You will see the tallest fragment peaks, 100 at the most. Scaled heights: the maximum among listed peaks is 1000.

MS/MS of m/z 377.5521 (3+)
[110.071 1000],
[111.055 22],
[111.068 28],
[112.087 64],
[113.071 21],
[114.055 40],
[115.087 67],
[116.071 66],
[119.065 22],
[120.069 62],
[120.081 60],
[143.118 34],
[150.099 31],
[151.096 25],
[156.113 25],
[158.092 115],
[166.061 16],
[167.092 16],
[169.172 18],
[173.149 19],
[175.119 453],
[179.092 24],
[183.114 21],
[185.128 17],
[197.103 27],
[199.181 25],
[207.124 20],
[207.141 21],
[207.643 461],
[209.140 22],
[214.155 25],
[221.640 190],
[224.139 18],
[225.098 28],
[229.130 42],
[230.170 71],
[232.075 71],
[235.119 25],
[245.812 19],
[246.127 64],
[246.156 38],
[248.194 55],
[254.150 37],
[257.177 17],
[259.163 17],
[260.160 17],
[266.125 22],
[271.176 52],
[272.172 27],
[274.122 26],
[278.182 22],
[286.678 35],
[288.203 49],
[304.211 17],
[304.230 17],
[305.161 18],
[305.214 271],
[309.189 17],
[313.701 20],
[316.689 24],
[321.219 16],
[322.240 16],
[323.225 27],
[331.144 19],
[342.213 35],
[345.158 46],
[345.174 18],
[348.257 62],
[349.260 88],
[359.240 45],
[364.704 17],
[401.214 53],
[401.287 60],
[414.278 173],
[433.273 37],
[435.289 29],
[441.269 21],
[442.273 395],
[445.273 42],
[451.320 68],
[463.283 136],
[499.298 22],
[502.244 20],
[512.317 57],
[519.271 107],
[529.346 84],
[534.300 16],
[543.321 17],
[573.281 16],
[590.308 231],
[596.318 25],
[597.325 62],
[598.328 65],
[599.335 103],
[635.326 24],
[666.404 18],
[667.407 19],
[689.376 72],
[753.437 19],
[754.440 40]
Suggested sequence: (tmtpro)-HVAC(cam)LAR
How sure: 0.99
Not ruled out: none close
Elemental formula: C42[13C]7H84N14[15N]2O12S
Precursor mass error: -0.5 ppm
Bonds covered: 6 of 6
Taxon: Homo sapiens
Order taken from the database: none
Peak annotations:
- immonium H, 110.071
- y1, 175.119
- b1, 442.273
- whole tag, 305.214
- y5, 590.308
- b1²⁺, 221.640
- a1, 414.278
- y1-NH3, 158.092
- y4, 519.271
- y6, 689.376
- internal-AC(cam), 232.075
- immonium R-NH3, 112.087
- internal-C(cam)L-CO, 246.127
- b2²⁺, 271.176
- internal-AC(cam)L, 345.158
- y3, 359.240
- y2-NH3, 229.130
- y2, 246.156
- y3-NH3, 342.213
- internal-C(cam)L, 274.122
- y4-NH3, 502.244
- internal-VAC(cam), 331.144
- internal-LA, 185.128
- y5-NH3, 573.281

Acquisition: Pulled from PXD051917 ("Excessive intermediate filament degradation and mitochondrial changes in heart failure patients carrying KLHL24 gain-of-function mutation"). Biological source: Homo sapiens. The digesting enzyme was trypsin. Fragment spectra were generated by HCD and measured on Orbitrap Exploris 480.